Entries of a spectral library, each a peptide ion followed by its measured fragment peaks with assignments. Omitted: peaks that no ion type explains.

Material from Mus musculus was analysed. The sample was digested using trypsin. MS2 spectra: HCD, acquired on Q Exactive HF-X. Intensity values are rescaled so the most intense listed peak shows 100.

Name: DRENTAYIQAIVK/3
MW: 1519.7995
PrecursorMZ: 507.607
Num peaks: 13
129.10 55 y1-H2O
136.08 100 imm. Y
147.11 50 y1
313.19 21 int. IQA
430.30 11 y4
476.25 12 int. AYIQ
558.36 17 y5
598.26 16 b5-H2O
616.27 37 b5
671.45 38 y6
687.31 30 b6
834.51 22 y7
850.36 17 b7
How sure: high, 98%

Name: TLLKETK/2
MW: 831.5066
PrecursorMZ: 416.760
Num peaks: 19
74.06 17 a1
84.05 8 imm. E-H2O
84.08 23 imm. K-NH3
86.10 28 imm. L/I
129.10 55 y1-H2O
187.14 100 a2
215.14 25 b2
242.19 7 int. LK
248.16 15 y2
359.19 10 y3-H2O
366.24 6 y6(2+)
371.23 5 int. LKE
377.20 7 y3
505.30 12 y4
567.35 2 b5-H2O
585.36 3 b5
600.37 4 y5-H2O
618.38 33 y5
731.47 1 y6
How sure: high, 99%